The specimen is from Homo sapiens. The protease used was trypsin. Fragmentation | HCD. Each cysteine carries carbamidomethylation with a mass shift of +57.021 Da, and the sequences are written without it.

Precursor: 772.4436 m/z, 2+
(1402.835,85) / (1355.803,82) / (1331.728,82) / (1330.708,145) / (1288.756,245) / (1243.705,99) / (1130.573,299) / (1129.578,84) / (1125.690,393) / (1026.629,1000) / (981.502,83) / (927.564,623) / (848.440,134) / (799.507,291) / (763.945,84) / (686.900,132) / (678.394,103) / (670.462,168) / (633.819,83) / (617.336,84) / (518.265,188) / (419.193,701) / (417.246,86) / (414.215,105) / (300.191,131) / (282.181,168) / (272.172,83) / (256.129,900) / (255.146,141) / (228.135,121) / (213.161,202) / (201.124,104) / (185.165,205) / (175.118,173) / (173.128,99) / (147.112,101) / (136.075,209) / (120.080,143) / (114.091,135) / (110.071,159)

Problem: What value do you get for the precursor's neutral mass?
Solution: With 1.00728 as the proton mass, (m/z − 1.00728) × 2 = 1542.873 Da.

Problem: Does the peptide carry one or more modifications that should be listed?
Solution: Yes, specifically acetylation on the N-terminus.

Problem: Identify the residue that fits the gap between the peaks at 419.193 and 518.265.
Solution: The difference is 99.072, which corresponds to valine (V), residue mass 99.068.

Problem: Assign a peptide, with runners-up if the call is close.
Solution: {"[Acetyl]-VNYVVQEAIVVIR": "99%"}

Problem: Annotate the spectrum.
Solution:
114.09 a1
136.08 imm Y
175.12 y1
185.17 int(IV-CO)
213.16 int(IV)
228.14 a2
256.13 b2
419.19 b3
518.27 b4
617.34 b5
670.46 y6
763.95 precursor-NH3^2+
799.51 y7
927.56 y8
1026.63 y9
1125.69 y10
1288.76 y11